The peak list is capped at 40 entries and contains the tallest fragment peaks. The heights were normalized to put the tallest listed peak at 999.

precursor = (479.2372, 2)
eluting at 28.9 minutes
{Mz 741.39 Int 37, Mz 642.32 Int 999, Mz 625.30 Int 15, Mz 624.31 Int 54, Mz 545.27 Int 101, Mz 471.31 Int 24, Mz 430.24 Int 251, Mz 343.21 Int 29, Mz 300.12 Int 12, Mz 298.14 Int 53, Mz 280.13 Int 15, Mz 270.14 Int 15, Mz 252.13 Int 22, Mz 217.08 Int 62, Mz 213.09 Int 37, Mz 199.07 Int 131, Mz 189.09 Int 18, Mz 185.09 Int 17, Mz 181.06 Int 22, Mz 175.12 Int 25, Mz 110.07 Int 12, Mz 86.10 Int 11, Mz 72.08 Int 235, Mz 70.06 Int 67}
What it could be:
#1 ESVPDSPAR [0.99]
Monoisotopic mass: 956.4563 Da; Precursor mass error: +3.7 ppm; Intensity explained: 95%; Bonds covered: 6 of 8; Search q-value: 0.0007
What each peak is:
y1: 175.12
y3: 343.21
y4: 430.24
y5: 545.27
y6: 642.32
y7: 741.39
b2: 217.08
y6-H2O: 624.31
y6-NH3: 625.30
b2-H2O: 199.07
b3-H2O: 298.14
a2: 189.09
internal SP: 185.09
internal PD: 213.09
internal PDS: 300.12
immonium P: 70.06
immonium V: 72.08

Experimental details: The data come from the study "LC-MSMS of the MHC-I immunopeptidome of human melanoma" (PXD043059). Sample: Homo sapiens. Recorded for this sample: extract: MHC class I immunoprecipitated peptides. No protease was added before measurement. Instrument: orbitrap.